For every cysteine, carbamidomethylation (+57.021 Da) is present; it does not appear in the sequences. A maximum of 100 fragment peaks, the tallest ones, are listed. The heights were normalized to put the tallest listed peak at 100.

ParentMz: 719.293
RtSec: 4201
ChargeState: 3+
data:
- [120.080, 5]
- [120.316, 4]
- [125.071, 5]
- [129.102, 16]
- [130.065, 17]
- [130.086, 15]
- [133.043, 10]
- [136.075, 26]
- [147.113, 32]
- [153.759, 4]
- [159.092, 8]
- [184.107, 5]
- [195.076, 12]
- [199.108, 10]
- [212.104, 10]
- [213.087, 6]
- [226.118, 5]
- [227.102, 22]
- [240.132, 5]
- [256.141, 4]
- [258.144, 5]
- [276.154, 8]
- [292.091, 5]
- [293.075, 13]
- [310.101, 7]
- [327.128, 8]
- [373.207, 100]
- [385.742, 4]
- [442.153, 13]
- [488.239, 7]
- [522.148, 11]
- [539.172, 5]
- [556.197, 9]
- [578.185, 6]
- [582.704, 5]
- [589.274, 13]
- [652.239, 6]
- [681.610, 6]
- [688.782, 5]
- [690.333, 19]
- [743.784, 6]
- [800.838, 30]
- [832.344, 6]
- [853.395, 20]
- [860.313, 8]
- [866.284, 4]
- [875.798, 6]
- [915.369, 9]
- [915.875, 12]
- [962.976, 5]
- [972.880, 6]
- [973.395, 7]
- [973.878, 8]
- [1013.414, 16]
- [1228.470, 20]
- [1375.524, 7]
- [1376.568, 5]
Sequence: NPDNDPQGPWCYTTDPEK + a sodium ion in place of a proton (+21.982 Da) (site open) [0.90]
From protein: Plasminogen (PLG, P00747)
Species: Homo sapiens
Neutral mass: 2154.857 Da
Fragment annotation: 147.113 y1, 276.154 y2, 373.207 y3, 488.239 y4, 589.274 y5, 690.333 y6, 853.395 y7, 1013.414 y8, 915.369 y15(2+), 972.880 y16(2+), 212.104 b2, 327.128 b3, 578.185 b5, 860.313 b8, 129.102 y1-H2O, 130.086 y1-NH3, 258.144 y2-H2O, 195.076 b2-NH3, 310.101 b3-NH3, 184.107 a2, 199.108 internal-PE-CO, 213.087 internal-PD, 226.118 internal-PQ, 227.102 internal-PE, 133.043 imm. C(cam), 136.075 imm. Y, 159.092 imm. W, 915.875 y15(2+)+i

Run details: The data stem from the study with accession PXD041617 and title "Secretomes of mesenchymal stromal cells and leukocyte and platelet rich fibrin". In terms of species, the sample is from Homo sapiens. The peptides result from digestion with trypsin. Recorded with HCD fragmentation (instrument: LTQ Orbitrap Elite).